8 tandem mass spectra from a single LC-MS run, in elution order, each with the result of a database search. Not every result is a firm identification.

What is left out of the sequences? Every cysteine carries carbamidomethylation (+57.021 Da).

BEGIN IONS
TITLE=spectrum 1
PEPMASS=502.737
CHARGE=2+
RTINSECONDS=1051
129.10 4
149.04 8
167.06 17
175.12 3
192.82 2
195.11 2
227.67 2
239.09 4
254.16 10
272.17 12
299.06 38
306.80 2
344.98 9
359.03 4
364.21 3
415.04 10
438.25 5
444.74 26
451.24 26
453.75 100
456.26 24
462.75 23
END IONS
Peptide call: RPQS(+79.97)PSPR
Estimated probability: 98%
Other possibilities: n/a
Species: Homo sapiens
Peak labels: 453.75 prec-98^2 | 451.24 b4-98 | 456.26 y4 | 272.17 y2 | 254.16 b2 | 438.25 y4-18 | 364.21 b3-18 | 175.12 y1

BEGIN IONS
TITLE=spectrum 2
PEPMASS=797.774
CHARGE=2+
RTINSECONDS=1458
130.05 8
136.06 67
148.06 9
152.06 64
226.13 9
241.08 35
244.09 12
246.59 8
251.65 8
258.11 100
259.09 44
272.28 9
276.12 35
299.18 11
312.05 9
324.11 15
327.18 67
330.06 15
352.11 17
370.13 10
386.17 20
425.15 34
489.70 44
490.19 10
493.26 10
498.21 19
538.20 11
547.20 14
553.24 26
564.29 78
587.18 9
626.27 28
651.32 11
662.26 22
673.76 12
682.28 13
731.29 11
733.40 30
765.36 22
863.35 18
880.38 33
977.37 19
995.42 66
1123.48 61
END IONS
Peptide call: S(+79.97)RTPS(+79.97)ASNDDQQE
Estimated probability: 65%
Other possibilities: SRT(+79.97)PS(+79.97)ASNDDQQE 20%; S(+79.97)RTPSAS(+79.97)NDDQQE 10%; SRT(+79.97)PSAS(+79.97)NDDQQE 5%
Localization is not certain.
Species: Homo sapiens
Peak labels (top candidate): 258.11 y2-18 | 327.18 b3-98 | 489.70 b9-98^2 | 259.09 y2-17 | 276.12 y2 | 425.15 b3 | 662.26 b6-98 | 386.17 y3-18 | 863.35 b8-98 | 324.11 b2 | 547.20 b10-98^2 | 587.18 b10-18^2 | 148.06 y1 | 226.13 b2-98 | 130.05 y1-18

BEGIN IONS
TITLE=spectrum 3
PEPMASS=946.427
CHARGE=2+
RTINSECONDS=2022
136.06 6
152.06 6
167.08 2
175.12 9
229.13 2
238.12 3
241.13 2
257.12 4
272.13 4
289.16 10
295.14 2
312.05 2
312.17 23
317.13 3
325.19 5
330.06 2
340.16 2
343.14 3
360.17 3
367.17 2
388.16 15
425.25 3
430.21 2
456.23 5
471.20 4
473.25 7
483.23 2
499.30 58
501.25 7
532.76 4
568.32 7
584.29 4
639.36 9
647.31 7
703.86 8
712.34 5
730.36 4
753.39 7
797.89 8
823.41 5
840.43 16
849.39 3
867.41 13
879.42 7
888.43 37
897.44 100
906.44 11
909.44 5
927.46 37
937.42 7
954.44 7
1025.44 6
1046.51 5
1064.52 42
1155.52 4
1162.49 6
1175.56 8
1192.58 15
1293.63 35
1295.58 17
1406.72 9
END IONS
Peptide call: AGAGMITQHSSNAS(+79.97)PINR
Estimated probability: 99%
Other possibilities: n/a
Species: Homo sapiens
Peak labels: 897.44 prec-98^2 | 499.30 y4 | 1064.52 y10-98 | 927.46 y9-98 | 1293.63 y12-98 | 1295.58 b14-98 | 840.43 y8-98 | 1192.58 y11-98 | 388.16 b5 | 867.41 b9 | 289.16 y2 | 175.12 y1 | 1406.72 y13-98 | 639.36 y6-98 | 797.89 y15-98^2 | 703.86 y13-98^2 | 501.25 b6 | 647.31 y12-98^2 | 473.25 a6 | 954.44 b10 | 568.32 y5-98 | 937.42 prec-18^2 | 753.39 y7-98 | 1162.49 y10 | 1025.44 y9 | 325.19 internal PIN | 712.34 b8-18 | 730.36 b8 | 1155.52 b12 | 532.76 y10-98^2 | 257.12 b4 | 272.13 y2-17 | 584.29 b7-18 | 849.39 b9-18 | 360.17 a5 | 317.13 internal GAGM | 367.17 internal TQH | 229.13 a4 | 483.23 b6-18

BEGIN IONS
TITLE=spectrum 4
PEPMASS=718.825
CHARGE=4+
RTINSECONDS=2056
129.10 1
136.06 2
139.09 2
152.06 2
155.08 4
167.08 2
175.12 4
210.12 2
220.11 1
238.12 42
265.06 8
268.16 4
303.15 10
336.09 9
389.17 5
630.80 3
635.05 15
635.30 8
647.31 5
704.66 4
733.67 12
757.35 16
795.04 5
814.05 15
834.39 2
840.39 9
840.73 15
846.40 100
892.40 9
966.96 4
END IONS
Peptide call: S(+79.97)PAPGLASGDRPPSVSSVHSEGDCNRR
Estimated probability: 90%
Other possibilities: n/a
Species: Homo sapiens
Peak labels: 846.40 y24^3 | 238.12 b3-98 | 757.35 y21^3 | 814.05 y23^3 | 635.05 y24^4 | 733.67 y20^3 | 303.15 y4^2 | 336.09 b3 | 892.40 y16^2 | 635.30 y24^4 iso1 | 265.06 b2 | 795.04 y22^3 | 389.17 y6^2 | 647.31 y17^3 | 704.66 y19^3 | 155.08 internal PG | 175.12 y1 | 268.16 internal PGL | 167.08 b2-98

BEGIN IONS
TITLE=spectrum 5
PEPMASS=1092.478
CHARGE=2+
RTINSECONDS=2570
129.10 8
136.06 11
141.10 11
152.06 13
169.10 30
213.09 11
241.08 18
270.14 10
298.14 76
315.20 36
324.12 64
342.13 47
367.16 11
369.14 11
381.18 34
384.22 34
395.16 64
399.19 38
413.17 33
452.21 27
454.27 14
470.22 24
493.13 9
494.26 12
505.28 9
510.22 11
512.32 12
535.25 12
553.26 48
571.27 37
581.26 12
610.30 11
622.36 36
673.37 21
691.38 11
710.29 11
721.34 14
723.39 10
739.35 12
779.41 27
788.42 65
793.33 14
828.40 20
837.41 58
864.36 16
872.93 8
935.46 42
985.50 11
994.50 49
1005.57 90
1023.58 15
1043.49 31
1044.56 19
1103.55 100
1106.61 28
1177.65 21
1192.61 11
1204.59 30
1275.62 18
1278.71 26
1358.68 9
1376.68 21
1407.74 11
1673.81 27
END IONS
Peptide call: (+42.01)-S(+79.97)ETAPAETATPAPVEKS(+79.97)PAK
Estimated probability: 80%
Other possibilities: (+42.01)-SET(+79.97)APAETATPAPVEKS(+79.97)PAK 20%
Localization is not certain.
Species: Homo sapiens
Peak labels (top candidate): 1103.55 y10 | 1005.57 y10-98 | 298.14 internal PAE | 788.42 y16-98^2 | 837.41 y16^2 | 342.13 b3-98 | 935.46 y8 | 399.19 internal ETAP | 571.27 internal PAETAT | 622.36 internal PAPVEK | 315.20 y3 | 384.22 y4-98 | 413.17 b4-98 | 1043.49 prec-98^2 | 1204.59 y11 | 169.10 internal AP | 1106.61 y11-98 | 1673.81 y16 | 1278.71 y13-98 | 470.22 internal PAETA | 1376.68 y13 | 1177.65 y12-98 | 828.40 y16-18^2 | 1275.62 y12 | 241.08 b2-98 | 454.27 internal PVEK | 581.26 b6-98 | 494.26 internal PAPVE | 512.32 y5-98 | 710.29 b7-98 | 510.22 b5-98 | 141.10 internal AP-28 | 610.30 y5 | 1407.74 y14-98 | 270.14 internal TAP | 493.13 b4-18 | 1358.68 y13-18 | 129.10 y1-18 | 872.93 y17^2

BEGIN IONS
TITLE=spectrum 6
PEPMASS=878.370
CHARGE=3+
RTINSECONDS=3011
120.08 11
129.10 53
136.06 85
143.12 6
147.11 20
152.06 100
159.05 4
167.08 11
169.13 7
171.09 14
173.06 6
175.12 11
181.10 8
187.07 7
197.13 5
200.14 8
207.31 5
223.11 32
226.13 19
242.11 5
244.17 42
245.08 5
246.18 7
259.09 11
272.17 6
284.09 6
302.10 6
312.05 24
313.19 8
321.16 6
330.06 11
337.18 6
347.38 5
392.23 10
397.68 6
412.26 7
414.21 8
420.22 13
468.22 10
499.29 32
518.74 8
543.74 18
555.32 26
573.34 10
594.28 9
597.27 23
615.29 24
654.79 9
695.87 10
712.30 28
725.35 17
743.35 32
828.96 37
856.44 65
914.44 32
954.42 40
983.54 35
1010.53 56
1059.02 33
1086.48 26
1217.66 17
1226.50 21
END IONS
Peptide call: SKDHFGLEGDEESTM(+15.99)LEDSVS(+79.97)PK
Estimated probability: 98%
Other possibilities: n/a
Species: Homo sapiens
Peak labels: 856.44 y8-98 | 129.10 y1-18 | 244.17 y2 | 954.42 y8 | 914.44 b8 | 499.29 y5-98 | 743.35 y7-98 | 712.30 y6 | 1086.48 b10 | 615.29 b5 | 597.27 y5 | 147.11 y1 | 543.74 b10^2 | 120.08 imm F | 468.22 b4 | 313.19 y3-98 | 412.26 y4-98

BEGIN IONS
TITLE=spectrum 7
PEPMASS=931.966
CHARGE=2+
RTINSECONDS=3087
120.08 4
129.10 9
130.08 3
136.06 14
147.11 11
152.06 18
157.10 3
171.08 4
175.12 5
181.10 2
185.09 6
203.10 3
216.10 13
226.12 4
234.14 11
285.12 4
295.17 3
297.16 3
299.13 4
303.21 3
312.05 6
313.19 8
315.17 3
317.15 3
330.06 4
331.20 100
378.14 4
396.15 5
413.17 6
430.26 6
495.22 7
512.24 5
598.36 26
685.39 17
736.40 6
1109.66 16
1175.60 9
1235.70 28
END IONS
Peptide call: GGTSQVGS(+79.97)PTLLSPAVPSK
Estimated probability: 90%
Other possibilities: GGTS(+79.97)QVGSPTLLSPAVPSK 5%
Localization is not certain.
Species: Homo sapiens
Peak labels (top candidate): 331.20 y3 | 1235.70 y13-98 | 598.36 y6 | 685.39 y7 | 1109.66 y11 | 216.10 b3 | 147.11 y1 | 234.14 y2 | 129.10 y1-18 | 313.19 y3-18 | 430.26 y4 | 413.17 b5-18 | 185.09 internal SP | 512.24 b6-18 | 285.12 b4-18 | 299.13 internal TSQ-18 | 130.08 y1-17 | 317.15 internal TSQ | 297.16 internal SQV-18 | 157.10 internal VG | 315.17 internal SQV

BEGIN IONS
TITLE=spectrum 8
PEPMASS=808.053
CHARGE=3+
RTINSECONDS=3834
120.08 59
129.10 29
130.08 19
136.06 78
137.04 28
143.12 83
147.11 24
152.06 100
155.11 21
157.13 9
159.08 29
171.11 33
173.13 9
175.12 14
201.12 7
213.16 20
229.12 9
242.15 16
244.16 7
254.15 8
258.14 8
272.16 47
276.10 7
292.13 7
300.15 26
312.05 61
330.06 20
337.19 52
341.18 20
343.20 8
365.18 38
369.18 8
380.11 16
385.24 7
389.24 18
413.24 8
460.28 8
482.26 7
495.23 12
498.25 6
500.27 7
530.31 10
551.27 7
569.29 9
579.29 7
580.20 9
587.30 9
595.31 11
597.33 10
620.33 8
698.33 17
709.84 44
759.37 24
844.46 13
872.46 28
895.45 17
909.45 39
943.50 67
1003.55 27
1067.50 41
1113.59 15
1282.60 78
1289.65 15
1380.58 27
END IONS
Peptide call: TGIASSILDAISQGSES(+79.97)QHALEK
Estimated probability: 50%
Other possibilities: TGIASSILDAISQGS(+79.97)ESQHALEK 40%
Localization is not certain.
Species: Homo sapiens
Peak labels (top candidate): 1282.60 y12-98 | 272.16 b3 | 1067.50 y10-98 | 159.08 b2 | 129.10 y1-18 | 1380.58 y12 | 300.15 internal LDA | 147.11 y1 | 130.08 y1-17 | 389.24 y3 | 242.15 internal GIA | 597.33 y5 | 413.24 internal ILDA | 343.20 b4 | 460.28 y4 | 258.14 y2-18 | 254.15 b3-18 | 244.16 a3

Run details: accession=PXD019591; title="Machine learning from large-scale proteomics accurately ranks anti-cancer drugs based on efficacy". The sample is from Homo sapiens. Sample conditions: material: cancer cell line. Proteins were cut into peptides with trypsin. Spectrometer: Q Exactive Plus.